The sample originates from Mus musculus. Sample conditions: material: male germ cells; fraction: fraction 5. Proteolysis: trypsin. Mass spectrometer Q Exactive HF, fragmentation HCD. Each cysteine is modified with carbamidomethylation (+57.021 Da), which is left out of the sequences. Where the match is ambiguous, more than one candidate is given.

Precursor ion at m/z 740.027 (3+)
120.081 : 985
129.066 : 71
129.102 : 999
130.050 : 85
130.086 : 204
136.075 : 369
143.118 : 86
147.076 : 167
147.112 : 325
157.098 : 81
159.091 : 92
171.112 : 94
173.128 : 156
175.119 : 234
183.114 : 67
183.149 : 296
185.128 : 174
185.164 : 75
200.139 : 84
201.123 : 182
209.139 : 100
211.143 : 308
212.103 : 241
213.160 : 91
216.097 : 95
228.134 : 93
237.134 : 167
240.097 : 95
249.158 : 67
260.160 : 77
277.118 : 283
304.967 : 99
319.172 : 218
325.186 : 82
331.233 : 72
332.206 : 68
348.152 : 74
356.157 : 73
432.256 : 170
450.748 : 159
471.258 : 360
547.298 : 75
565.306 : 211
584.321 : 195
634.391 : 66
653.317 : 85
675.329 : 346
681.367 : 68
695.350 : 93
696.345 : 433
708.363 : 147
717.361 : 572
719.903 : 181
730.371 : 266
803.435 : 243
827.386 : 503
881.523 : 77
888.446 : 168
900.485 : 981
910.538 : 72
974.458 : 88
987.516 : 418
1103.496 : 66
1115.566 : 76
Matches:
  HVLSQMMFEQSPSGNILGSR [very high]
Monoisotopic mass: 2217.0671 Da | Intensity explained: 40% | From protein: Protein CIP2A (Cip2a, Q8BWY9) | Residues: 316-335 | Measured neutral mass: 2217.059 Da
Peak annotations: 120.08: immonium F, 175.12: y1+, 209.14: a2+, 237.13: b2+, 319.17: y3+, 332.21: b3-H2O+, 356.16: PSGN internal, 432.26: y4+, 450.75: y9++, 547.30: b5-H2O+, 565.31: b5+, 696.35: b6+, 803.44: y8+, 827.39: b7+, 900.49: y9+, 974.46: b8+, 987.52: y10+, 1103.50: b9+, 1115.57: y11+